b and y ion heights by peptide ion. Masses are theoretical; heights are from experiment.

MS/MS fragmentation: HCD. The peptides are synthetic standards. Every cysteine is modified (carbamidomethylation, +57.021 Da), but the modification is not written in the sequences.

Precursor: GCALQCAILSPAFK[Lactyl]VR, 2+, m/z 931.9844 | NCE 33
(989.578,100) "y(8)"
(876.494,86) "y(7)"
(789.462,69) "y(6)"
(1102.662,56) "y(9)"
(1173.699,49) "y(10)"
(175.119,12) "y(1)"
(530.239,10) "b(5)"
(402.181,9) "b(4)"
(474.303,8) "y(3)"
(289.096,6) "b(3)"
(621.372,5) "y(4)"
(274.187,4) "y(2)"
(692.409,2) "y(5)"

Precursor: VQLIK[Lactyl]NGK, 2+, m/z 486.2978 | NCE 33
(744.461,100) "y(6)"
(228.134,71) "b(2)"
(518.293,62) "y(4)"
(631.377,44) "y(5)"
(318.177,40) "y(3)"
(147.113,16) "y(1)"
(341.218,11) "b(3)"
(872.520,10) "y(7)"
(204.134,8) "y(2)"
(316.192,3) "y(5)(2+)"
(372.734,1) "y(6)(2+)"
(436.764,1) "y(7)(2+)"

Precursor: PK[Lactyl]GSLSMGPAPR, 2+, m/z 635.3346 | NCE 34
(972.493,100) "y(10)"
(1172.609,33) "y(11)"
(298.176,22) "b(2)"
(715.356,21) "y(7)"
(915.472,13) "y(9)"
(497.283,12) "y(5)"
(828.440,11) "y(8)"
(272.172,9) "y(2)"
(355.198,8) "b(3)"
(628.324,8) "y(6)"
(175.119,8) "y(1)"
(440.262,5) "y(4)"
(442.230,4) "b(4)"
(586.808,4) "y(11)(2+)"
(555.314,2) "b(5)"
(642.346,1) "b(6)"
(998.498,1) "b(10)"
(927.460,1) "b(9)"
(830.408,1) "b(8)"
(387.197,1) "b(7)(2+)"
(343.209,1) "y(3)"
(773.386,1) "b(7)"

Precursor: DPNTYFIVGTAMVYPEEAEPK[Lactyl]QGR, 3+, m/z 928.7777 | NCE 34
(1212.585,100) "y(10)"
(657.368,64) "y(5)"
(986.490,26) "y(8)"
(857.448,22) "y(7)"
(851.393,22) "b(7)"
(1375.649,20) "y(11)"
(786.410,18) "y(6)"
(1115.533,17) "y(9)"
(606.796,14) "y(10)(2+)"
(329.188,10) "y(5)(2+)"
(175.119,10) "y(1)"
(950.462,10) "b(8)"
(738.309,9) "b(6)"
(591.241,8) "b(5)"
(428.178,7) "b(4)"
(1179.568,6) "b(11)"
(232.140,6) "y(2)"
(360.199,6) "y(3)"
(1310.609,6) "b(12)"
(688.328,5) "y(11)(2+)"
(1474.717,4) "y(12)"
(327.130,4) "b(3)"
(889.425,3) "y(15)(2+)"
(1007.483,3) "b(9)"
(1108.531,3) "b(10)"
(560.315,3) "y(4)"

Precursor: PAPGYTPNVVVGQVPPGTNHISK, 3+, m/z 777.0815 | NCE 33
(950.505,100) "y(9)"
(475.756,46) "y(9)(2+)"
(853.453,24) "y(8)"
(996.515,19) "b(10)"
(897.446,18) "b(9)"
(798.378,15) "b(8)"
(147.113,15) "y(1)"
(756.400,12) "y(7)"
(169.097,11) "b(2)"
(347.229,10) "y(3)"
(1095.583,9) "b(11)"
(922.505,8) "y(18)(2+)"
(1234.654,8) "y(12)"
(1280.663,6) "b(13)"
(234.145,6) "y(2)"
(1152.605,6) "b(12)"
(427.230,6) "y(8)(2+)"
(1049.574,6) "y(10)"
(486.235,4) "b(5)"

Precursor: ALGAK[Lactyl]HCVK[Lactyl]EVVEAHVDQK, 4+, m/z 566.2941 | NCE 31
(185.128,100) "b(2)"
(463.241,60) "y(8)(2+)"
(826.405,59) "y(7)"
(147.113,51) "y(1)"
(925.474,50) "y(8)"
(697.363,48) "y(6)"
(275.171,43) "y(2)"
(693.349,39) "y(17)(3+)"
(349.185,38) "y(6)(2+)"
(577.296,33) "y(10)(2+)"
(390.198,29) "y(3)"
(242.150,25) "b(3)"
(1024.542,22) "y(9)"
(626.326,19) "y(5)"
(1153.585,19) "y(10)"
(677.354,18) "y(11)(2+)"
(489.267,16) "y(4)"
(413.706,13) "y(7)(2+)"
(512.775,11) "y(9)(2+)"
(650.362,8) "b(6)"
(936.985,6) "b(16)(2+)"
(619.814,5) "b(10)(2+)"
(313.666,2) "y(5)(2+)"
(233.126,2) "y(6)(3+)"
(1109.577,1) "b(9)"
(1452.769,1) "y(12)"
(663.335,1) "b(17)(3+)"